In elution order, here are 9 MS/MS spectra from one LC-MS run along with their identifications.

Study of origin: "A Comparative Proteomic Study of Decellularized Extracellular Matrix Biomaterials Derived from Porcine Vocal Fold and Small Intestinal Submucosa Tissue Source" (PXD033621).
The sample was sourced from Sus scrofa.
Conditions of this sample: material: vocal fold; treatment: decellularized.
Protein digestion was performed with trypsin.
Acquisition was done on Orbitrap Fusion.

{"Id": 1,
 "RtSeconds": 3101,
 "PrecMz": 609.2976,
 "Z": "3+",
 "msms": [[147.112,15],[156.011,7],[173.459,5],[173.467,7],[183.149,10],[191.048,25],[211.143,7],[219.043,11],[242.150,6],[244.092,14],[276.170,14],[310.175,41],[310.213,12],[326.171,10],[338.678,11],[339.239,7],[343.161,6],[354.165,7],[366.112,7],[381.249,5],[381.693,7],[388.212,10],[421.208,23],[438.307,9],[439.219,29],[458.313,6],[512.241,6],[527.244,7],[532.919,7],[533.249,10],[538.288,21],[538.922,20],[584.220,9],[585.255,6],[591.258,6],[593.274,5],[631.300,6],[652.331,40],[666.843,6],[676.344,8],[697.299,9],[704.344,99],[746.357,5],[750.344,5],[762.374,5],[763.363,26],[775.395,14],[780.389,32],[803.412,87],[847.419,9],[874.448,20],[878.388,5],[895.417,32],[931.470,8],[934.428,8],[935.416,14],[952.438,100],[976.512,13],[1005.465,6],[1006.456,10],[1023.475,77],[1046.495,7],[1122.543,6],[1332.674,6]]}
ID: GC[Carboxymethyl]FKPIVAGDQNVEYK
Posterior probability: 0.99
Molecular formula: C81H124N20O26S | Error: -0.4 ppm | Bond coverage: 14 of 15 | Observed mass: 1824.871 Da | Residues whose order the peaks leave open: G1-C2
Marked peaks:
147.112,y1+
310.175,y2+
439.219,y3+
538.288,y4+
652.331,y5+
780.389,y6+
895.417,y7+
952.438,y8+
1023.475,y9+
512.241,y9++
1122.543,y10+
1332.674,y12+
666.843,y12++
219.043,b2+
366.112,b3+
591.258,b5+
704.344,b6+
803.412,b7+
874.448,b8+
931.470,b9+
1046.495,b10+
421.208,y3-H2O+
762.374,y6-H2O+
763.363,y6-NH3+
381.693,y6-H2O++
878.388,y7-NH3+
934.428,y8-H2O+
935.416,y8-NH3+
1005.465,y9-H2O+
1006.456,y9-NH3+
750.344,b14-NH3++
191.048,a2+
676.344,a6+
183.149,PI-CO internal
211.143,PI internal
244.092,DQ internal
276.170,FK internal
310.213,PIV internal
339.239,KPI internal
343.161,NVE internal
381.249,PIVA internal
438.307,KPIV internal

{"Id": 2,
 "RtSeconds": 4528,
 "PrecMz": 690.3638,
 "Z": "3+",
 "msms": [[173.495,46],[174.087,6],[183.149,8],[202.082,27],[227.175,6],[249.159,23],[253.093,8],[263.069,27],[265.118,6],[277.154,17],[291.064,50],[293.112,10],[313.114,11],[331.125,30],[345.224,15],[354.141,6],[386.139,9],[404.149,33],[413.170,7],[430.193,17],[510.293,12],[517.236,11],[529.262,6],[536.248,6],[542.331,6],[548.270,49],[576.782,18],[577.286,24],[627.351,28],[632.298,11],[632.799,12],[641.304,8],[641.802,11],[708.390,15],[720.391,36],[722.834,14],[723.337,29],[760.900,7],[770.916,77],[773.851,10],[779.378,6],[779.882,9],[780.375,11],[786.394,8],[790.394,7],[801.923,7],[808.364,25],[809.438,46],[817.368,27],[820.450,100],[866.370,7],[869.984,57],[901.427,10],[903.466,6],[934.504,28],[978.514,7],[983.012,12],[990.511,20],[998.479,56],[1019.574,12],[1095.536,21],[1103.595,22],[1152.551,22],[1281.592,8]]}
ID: NSEVVTWTPRPGATLDLGR
Posterior probability: 0.90
Molecular formula: C90H145N27O29 | Error: -0.3 ppm | Bond coverage: 7 of 18 | Observed mass: 2068.070 Da | Residues whose order the peaks leave open: N1-S2, T8-D16, L17-R19
Marked peaks:
345.224,y3+
627.351,y12++
720.391,y13++
770.916,y14++
820.450,y15++
869.984,y16++
934.504,y17++
202.082,b2+
331.125,b3+
430.193,b4+
529.262,b5+
313.114,b3-H2O+
413.170,b4-NH3+
577.286,b10-NH3++
174.087,a2+

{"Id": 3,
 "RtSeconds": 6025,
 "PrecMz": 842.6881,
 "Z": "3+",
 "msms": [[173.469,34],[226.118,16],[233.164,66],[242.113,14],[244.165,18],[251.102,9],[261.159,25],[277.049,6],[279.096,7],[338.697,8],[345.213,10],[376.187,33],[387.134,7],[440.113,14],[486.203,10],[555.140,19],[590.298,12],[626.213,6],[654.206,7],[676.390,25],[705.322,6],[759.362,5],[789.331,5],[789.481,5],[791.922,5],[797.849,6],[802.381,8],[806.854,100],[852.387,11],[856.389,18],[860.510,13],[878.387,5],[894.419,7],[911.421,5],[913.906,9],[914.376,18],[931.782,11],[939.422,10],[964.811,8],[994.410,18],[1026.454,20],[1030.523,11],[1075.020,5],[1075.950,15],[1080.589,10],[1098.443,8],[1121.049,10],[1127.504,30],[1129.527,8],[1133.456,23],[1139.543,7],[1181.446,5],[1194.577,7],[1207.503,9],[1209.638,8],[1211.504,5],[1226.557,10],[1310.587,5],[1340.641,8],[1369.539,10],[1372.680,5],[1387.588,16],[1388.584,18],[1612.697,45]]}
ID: LFDYC[Carboxymethyl]DVPQC[Carboxymethyl]VTSSFDC[Carboxymethyl]GKPK
Posterior probability: 0.99
Molecular formula: C109H160N24O39S3 | Error: -0.5 ppm | Bond coverage: 15 of 20 | Observed mass: 2525.042 Da | Residues whose order the peaks leave open: L1-F2, P8-Q9, C17-K19, P20-K21
Marked peaks:
244.165,y2+
590.298,y5+
705.322,y6+
852.387,y7+
939.422,y8+
1026.454,y9+
1127.504,y10+
1226.557,y11+
1387.588,y12+
1612.697,y14+
806.854,y14++
856.389,y15++
913.906,y16++
994.410,y17++
1075.950,y18++
1133.456,y19++
261.159,b2+
376.187,b3+
797.849,y14-H2O++
233.164,a2+
226.118,PQ internal
251.102,DY-CO internal
277.049,C[Carboxymethyl]D internal
279.096,DY internal
387.134,PQC[Carboxymethyl] internal
440.113,DYC[Carboxymethyl] internal
486.203,VPQC[Carboxymethyl] internal
555.140,DYC[Carboxymethyl]D internal
1388.584,y12+ 13C

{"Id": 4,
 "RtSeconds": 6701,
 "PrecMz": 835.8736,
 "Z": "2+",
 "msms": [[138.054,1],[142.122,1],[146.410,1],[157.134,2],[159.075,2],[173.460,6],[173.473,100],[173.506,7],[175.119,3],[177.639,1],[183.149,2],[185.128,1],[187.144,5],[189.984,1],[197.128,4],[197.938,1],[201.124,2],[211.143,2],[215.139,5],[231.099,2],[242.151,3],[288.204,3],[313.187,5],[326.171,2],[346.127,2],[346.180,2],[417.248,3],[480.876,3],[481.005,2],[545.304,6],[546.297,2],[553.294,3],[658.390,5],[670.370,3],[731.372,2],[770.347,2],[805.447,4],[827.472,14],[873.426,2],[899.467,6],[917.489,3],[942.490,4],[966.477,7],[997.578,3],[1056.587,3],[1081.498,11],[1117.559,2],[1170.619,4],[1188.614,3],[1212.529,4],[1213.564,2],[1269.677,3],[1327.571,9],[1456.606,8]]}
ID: ITEDMDC[Carboxymethyl]FLQELR
Posterior probability: 0.99
Molecular formula: C70H111N17O26S2 | Error: -0.1 ppm | Bond coverage: 11 of 12 | Observed mass: 1669.733 Da | Residues whose order the peaks leave open: I1-T2
Marked peaks:
175.119,y1+
288.204,y2+
417.248,y3+
545.304,y4+
658.390,y5+
805.447,y6+
966.477,y7+
1081.498,y8+
1212.529,y9+
1327.571,y10+
1456.606,y11+
215.139,b2+
197.128,b2-H2O+
326.171,b3-H2O+
187.144,a2+
346.127,TED internal

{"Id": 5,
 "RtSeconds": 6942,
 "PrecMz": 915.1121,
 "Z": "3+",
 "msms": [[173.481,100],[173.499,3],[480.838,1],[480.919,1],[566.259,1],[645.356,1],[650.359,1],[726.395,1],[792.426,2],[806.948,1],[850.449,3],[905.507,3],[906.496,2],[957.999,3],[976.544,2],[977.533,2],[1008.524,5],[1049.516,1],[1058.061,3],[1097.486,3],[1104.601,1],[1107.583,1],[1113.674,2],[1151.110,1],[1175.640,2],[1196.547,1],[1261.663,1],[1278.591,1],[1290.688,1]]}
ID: DPDGRIDEAQVEQDAQALFQAGELK
Posterior probability: 0.90
Molecular formula: C116H183N33O44 | Error: +1.7 ppm | Bond coverage: 8 of 24 | Observed mass: 2742.314 Da | Residues whose order the peaks leave open: D1-Q10, E12-D14, Q20-K25
Marked peaks:
645.356,y6+
792.426,y7+
905.507,y8+
976.544,y9+
1104.601,y10+
1175.640,y11+
1097.486,b10+
1196.547,b11+

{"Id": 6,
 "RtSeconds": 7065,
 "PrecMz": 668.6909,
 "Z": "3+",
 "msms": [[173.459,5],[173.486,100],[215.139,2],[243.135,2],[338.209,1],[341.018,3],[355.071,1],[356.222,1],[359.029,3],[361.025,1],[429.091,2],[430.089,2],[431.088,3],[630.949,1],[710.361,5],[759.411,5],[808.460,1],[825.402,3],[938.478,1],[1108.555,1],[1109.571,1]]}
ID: ELLMPALQGLLDPETAHR
Posterior probability: 0.90
Molecular formula: C88H146N24O27S | Error: -0.1 ppm | Bond coverage: 6 of 17 | Observed mass: 2003.051 Da | Residues whose order the peaks leave open: E1-L2, P5-Q8, G9-L10, L11-D12, P13-R18
Marked peaks:
710.361,y6+
938.478,y8+
1108.555,y10+
759.411,y14++
243.135,b2+
356.222,b3+
338.209,b3-H2O+
215.139,a2+

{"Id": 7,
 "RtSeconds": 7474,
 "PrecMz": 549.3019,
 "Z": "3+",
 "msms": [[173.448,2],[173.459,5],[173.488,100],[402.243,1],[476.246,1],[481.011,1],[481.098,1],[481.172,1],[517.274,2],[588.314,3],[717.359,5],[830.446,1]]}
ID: ISQFLQVLEADLNR
Posterior probability: 0.90
Molecular formula: C73H120N20O23 | Error: +0.2 ppm | Bond coverage: 6 of 13 | Observed mass: 1644.884 Da | Residues whose order the peaks leave open: I1-F4, L5-V7, L12-R14
Marked peaks:
402.243,y3+
517.274,y4+
588.314,y5+
717.359,y6+
830.446,y7+
476.246,b4+

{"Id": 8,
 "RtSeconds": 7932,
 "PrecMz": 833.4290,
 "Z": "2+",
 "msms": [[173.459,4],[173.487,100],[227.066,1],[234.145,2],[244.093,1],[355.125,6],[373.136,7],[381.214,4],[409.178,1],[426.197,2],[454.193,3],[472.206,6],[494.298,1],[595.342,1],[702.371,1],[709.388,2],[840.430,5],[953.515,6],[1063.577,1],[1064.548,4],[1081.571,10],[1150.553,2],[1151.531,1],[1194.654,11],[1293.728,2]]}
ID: EDQVIQLMNTIFSK
Posterior probability: 0.99
Molecular formula: C73H120N18O24S | Error: -0.5 ppm | Bond coverage: 10 of 13 | Observed mass: 1664.843 Da | Residues whose order the peaks leave open: E1-Q3, S13-K14
Marked peaks:
234.145,y2+
381.214,y3+
494.298,y4+
595.342,y5+
709.388,y6+
840.430,y7+
953.515,y8+
1081.571,y9+
1194.654,y10+
1293.728,y11+
373.136,b3+
472.206,b4+
1064.548,y9-NH3+
227.066,b2-H2O+
355.125,b3-H2O+
454.193,b4-H2O+

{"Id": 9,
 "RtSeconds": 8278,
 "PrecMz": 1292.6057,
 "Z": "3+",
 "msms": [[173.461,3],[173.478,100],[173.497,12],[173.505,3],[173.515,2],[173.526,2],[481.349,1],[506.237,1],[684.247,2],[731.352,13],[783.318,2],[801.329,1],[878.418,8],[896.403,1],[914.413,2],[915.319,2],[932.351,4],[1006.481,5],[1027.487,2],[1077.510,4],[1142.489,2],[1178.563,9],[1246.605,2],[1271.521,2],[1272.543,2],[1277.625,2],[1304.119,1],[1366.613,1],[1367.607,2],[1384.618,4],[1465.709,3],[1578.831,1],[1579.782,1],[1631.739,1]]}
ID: VTEDENDEPIEIPSEDDGTVLLSTVTAQFPGAC[Carboxymethyl]GLR
Posterior probability: 0.90
Molecular formula: C164H259N41O65S | Error: +0.3 ppm | Bond coverage: 12 of 35 | Observed mass: 3874.795 Da | Residues whose order the peaks leave open: V1-E8, P9-I10, P13-L22, S23-T24, P30-A32, C33-R36
Marked peaks:
506.237,y4+
731.352,y7+
878.418,y8+
1006.481,y9+
1077.510,y10+
1178.563,y11+
1277.625,y12+
1465.709,y14+
1246.605,y24++
932.351,b8+
1142.489,b10+
1271.521,b11+
1384.618,b12+
915.319,b8-NH3+
1366.613,b12-H2O+
1367.607,b12-NH3+